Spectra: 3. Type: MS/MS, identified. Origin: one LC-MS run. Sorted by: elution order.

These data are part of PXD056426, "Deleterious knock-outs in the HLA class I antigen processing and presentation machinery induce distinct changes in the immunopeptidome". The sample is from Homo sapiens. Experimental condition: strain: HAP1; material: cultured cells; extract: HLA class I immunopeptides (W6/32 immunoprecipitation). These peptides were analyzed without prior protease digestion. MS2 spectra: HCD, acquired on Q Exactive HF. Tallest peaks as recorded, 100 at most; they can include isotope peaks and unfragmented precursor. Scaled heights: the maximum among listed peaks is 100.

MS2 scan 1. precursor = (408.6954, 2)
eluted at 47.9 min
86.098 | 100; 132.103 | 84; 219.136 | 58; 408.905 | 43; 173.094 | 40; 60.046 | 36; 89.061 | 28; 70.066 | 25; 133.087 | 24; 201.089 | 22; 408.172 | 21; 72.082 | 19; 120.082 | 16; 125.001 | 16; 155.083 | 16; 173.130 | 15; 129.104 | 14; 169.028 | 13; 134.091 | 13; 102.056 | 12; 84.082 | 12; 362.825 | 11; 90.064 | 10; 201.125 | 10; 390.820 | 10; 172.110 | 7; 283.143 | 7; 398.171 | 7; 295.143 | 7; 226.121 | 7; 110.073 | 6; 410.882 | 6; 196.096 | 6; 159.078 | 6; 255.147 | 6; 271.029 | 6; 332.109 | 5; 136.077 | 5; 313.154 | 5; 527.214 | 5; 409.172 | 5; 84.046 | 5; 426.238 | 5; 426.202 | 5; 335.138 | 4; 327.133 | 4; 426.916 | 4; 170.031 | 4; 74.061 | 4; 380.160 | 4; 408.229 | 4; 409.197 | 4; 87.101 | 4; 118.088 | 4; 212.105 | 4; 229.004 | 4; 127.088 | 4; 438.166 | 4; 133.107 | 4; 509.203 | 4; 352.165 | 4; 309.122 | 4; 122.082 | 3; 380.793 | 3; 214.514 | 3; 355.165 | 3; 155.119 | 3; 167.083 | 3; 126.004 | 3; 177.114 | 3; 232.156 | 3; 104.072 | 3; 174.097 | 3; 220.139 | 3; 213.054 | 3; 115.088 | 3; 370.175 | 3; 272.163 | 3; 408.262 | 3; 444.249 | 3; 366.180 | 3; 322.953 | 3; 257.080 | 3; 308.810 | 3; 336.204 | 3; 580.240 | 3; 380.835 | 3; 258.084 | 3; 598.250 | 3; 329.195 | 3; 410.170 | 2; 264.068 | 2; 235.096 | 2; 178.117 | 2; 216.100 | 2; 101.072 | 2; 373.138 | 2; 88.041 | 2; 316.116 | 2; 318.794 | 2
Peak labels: 132.10 y1 +L, 219.14 y2 +S, 444.25 y5 +PGA, 201.09 b2 +AE, 316.12 b3 +D, 373.14 b4 +G, 527.21 b6 +PG, 598.25 b7 +A, 201.13 y2-H2O, 272.16 y3-H2O, 426.24 y5-H2O, 509.20 b6-H2O, 580.24 b7-H2O, 173.09 a2, 127.09 internal GP-CO, 155.08 internal GP, 159.08 internal AS, 212.11 internal GPG, 216.10 internal GAS, 226.12 internal PGA, 283.14 internal GPGA, 313.15 internal PGAS, 327.13 internal DGPG, 60.05 S immonium, 70.07 P immonium, 84.05 E-H2O immonium, 86.10 L/I immonium, 88.04 D immonium, 102.06 E immonium, 87.10 L/I immonium 13C, 133.11 y1 13C, 174.10 a2 13C, 220.14 y2 13C
Putative peptide: AEDGPGASL
Posterior probability: 0.99
Modifications: none; Mass error: +12.4 ppm; Protein: Obscurin-like protein 1 (OBSL1, O75147); Neutral mass: 815.376 Da

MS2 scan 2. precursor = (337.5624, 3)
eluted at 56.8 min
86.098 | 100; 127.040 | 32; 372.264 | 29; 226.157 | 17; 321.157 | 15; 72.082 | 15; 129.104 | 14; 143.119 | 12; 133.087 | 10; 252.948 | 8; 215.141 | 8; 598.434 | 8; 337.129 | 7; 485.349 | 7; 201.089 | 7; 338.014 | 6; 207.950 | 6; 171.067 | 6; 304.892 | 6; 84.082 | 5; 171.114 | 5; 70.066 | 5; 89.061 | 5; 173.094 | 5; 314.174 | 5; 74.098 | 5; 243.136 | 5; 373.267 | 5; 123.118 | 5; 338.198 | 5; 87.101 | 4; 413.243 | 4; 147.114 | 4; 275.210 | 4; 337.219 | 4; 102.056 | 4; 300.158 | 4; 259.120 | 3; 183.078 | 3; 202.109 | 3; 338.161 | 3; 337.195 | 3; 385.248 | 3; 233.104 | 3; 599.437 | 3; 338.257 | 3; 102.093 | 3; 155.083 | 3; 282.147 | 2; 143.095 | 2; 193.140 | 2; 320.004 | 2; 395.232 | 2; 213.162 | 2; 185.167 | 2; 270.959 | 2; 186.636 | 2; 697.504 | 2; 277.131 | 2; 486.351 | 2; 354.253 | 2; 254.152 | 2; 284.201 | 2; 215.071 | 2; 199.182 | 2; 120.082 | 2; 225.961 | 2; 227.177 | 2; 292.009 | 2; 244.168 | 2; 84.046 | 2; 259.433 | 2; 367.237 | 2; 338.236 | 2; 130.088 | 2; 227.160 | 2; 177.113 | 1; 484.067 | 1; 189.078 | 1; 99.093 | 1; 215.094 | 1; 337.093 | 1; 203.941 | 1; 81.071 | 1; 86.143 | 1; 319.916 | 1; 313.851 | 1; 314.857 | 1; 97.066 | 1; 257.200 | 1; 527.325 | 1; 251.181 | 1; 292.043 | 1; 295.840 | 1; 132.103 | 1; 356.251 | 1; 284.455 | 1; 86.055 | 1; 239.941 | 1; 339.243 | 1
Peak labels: 147.11 y1 +K, 275.21 y2 +K, 372.26 y3 +P, 186.64 y3++, 485.35 y4 +L, 598.43 y5 +I, 201.09 b2 +AE, 300.16 b3 +V, 413.24 b4 +I, 129.10 y1-H2O, 130.09 y1-NH3, 257.20 y2-H2O, 354.25 y3-H2O, 183.08 b2-H2O, 282.15 b3-H2O, 395.23 b4-H2O, 173.09 a2, 385.25 a4, 185.17 internal VI-CO, 199.18 internal II-CO, 213.16 internal VI, 226.16 internal PK, 227.18 internal II, 339.24 internal LPK, 70.07 P immonium, 72.08 V immonium, 84.05 E-H2O immonium, 84.08 K-NH3 immonium, 86.10 L/I immonium, 102.06 E immonium, 87.10 L/I immonium 13C, 227.16 internal PK 13C, 373.27 y3 13C, 486.35 y4 13C, 599.44 y5 13C
Putative peptide: AEVIILPKK
Posterior probability: 0.99
Modifications: none; Mass error: +11.7 ppm; Protein: H/ACA ribonucleoprotein complex subunit DKC1 (DKC1, O60832); Neutral mass: 1009.665 Da

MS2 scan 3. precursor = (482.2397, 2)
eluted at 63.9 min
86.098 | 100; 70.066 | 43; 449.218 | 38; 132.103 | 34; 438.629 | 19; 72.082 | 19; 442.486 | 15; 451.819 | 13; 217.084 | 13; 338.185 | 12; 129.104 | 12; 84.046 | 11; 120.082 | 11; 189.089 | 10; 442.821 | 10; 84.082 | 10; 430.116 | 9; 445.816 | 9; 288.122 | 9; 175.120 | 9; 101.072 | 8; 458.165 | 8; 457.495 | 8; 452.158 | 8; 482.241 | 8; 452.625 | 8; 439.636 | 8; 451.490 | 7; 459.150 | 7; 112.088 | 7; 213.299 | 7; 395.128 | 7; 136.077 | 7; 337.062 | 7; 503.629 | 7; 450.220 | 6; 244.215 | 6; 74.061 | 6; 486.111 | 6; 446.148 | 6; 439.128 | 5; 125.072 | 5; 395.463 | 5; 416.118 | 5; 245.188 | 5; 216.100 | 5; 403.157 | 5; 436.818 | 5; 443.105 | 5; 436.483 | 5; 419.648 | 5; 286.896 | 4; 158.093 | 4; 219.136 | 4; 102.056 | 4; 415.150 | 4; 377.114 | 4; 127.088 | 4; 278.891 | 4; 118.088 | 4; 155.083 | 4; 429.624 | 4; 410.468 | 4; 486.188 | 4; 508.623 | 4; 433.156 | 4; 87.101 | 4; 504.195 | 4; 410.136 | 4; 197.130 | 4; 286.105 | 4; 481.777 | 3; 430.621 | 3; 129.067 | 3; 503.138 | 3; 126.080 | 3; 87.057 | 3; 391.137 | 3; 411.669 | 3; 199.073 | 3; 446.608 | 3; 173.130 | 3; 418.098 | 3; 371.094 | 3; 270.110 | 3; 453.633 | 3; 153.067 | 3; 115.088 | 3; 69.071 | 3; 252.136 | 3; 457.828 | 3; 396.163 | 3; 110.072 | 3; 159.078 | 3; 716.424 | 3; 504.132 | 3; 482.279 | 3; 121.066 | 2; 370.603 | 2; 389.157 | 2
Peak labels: 132.10 y1 +L, 245.19 y2 +I, 217.08 b2 +SE, 433.16 b4 +SE, 504.20 b5 +A, 199.07 b2-H2O, 286.11 b3-H2O, 415.15 b4-H2O, 486.19 b5-H2O, 189.09 a2, 482.24 precursor++, 270.11 internal SEA-H2O, 288.12 internal SEA, 84.05 E-H2O immonium, 86.10 L/I immonium, 101.07 Q immonium, 102.06 E immonium, 87.10 L/I immonium 13C
Putative peptide: SESEASQIL
Posterior probability: 0.98
Modifications: none; Mass error: +9.5 ppm; Protein: Ribosomal protein S6 kinase alpha-4 (RPS6KA4, O75676); Neutral mass: 962.465 Da